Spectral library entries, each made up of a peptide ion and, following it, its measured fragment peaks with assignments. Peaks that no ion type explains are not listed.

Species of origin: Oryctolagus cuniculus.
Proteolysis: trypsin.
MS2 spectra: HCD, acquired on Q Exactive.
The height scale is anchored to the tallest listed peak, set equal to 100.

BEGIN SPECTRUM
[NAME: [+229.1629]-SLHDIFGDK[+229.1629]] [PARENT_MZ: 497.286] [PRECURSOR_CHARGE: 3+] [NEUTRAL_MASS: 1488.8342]
x:110.07 y:100 assignment:imm(H)
x:120.08 y:23 assignment:imm(F)
x:230.17 y:26 assignment:cleaved tag
x:253.09 y:9 assignment:internal-HD
x:284.18 y:51 assignment:b3++
x:289.21 y:2 assignment:a1
x:317.20 y:18 assignment:b1
x:332.68 y:2 assignment:b4-H2O++
x:341.69 y:99 assignment:b4++
x:376.28 y:27 assignment:y1
x:398.23 y:2 assignment:b5++
x:402.29 y:11 assignment:a2
x:412.28 y:3 assignment:b2-H2O
x:430.29 y:64 assignment:b2
x:491.30 y:8 assignment:y2
x:539.35 y:3 assignment:a3
x:548.32 y:32 assignment:y3
x:567.34 y:6 assignment:b3
x:682.37 y:21 assignment:b4
x:695.39 y:26 assignment:y4
x:808.48 y:3 assignment:y5
x:923.50 y:2 assignment:y6
END SPECTRUM
Reliability: secure, 99%

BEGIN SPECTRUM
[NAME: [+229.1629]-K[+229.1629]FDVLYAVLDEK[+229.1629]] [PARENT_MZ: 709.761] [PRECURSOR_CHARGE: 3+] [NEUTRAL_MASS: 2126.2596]
x:102.06 y:9 assignment:imm(E)
x:136.08 y:24 assignment:imm(Y)
x:230.17 y:44 assignment:cleaved tag
x:263.10 y:8 assignment:internal-FD
x:376.28 y:59 assignment:y1
x:425.26 y:100 assignment:b3++
x:474.80 y:40 assignment:b4++
x:487.31 y:13 assignment:y2-H2O
x:505.32 y:34 assignment:y2
x:531.34 y:59 assignment:b5++
x:612.87 y:24 assignment:b6++
x:620.34 y:25 assignment:y3
x:648.39 y:25 assignment:b7++
x:733.43 y:20 assignment:y4
x:849.52 y:24 assignment:b3
x:903.53 y:16 assignment:y6
END SPECTRUM
Reliability: secure, 99%

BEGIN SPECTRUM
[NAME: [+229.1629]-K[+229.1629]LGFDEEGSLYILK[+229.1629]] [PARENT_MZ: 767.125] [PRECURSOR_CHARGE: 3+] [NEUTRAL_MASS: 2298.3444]
x:120.08 y:7 assignment:imm(F)
x:136.08 y:44 assignment:imm(Y)
x:145.06 y:5 assignment:internal-GS
x:230.17 y:78 assignment:cleaved tag
x:249.16 y:21 assignment:internal-LY-CO
x:277.15 y:6 assignment:internal-LY
x:294.22 y:11 assignment:b1++
x:350.76 y:7 assignment:b2++
x:376.28 y:77 assignment:y1
x:379.27 y:11 assignment:b3++
x:452.80 y:6 assignment:b4++
x:489.36 y:100 assignment:y2
x:510.32 y:95 assignment:b5++
x:574.84 y:35 assignment:b6++
x:587.43 y:13 assignment:b1
x:602.44 y:55 assignment:y3
x:639.36 y:29 assignment:b7++
x:667.87 y:37 assignment:b8++
x:700.51 y:6 assignment:b2
x:702.38 y:41 assignment:b9-H2O++
x:711.39 y:51 assignment:b9++
x:758.92 y:13 assignment:b10-H2O++
x:765.51 y:49 assignment:y4
x:849.46 y:18 assignment:b11++
x:878.59 y:9 assignment:y5
x:1019.63 y:7 assignment:b5
x:1022.64 y:14 assignment:y7
x:1280.72 y:7 assignment:y9
x:1395.74 y:7 assignment:y10
END SPECTRUM
Reliability: secure, 99%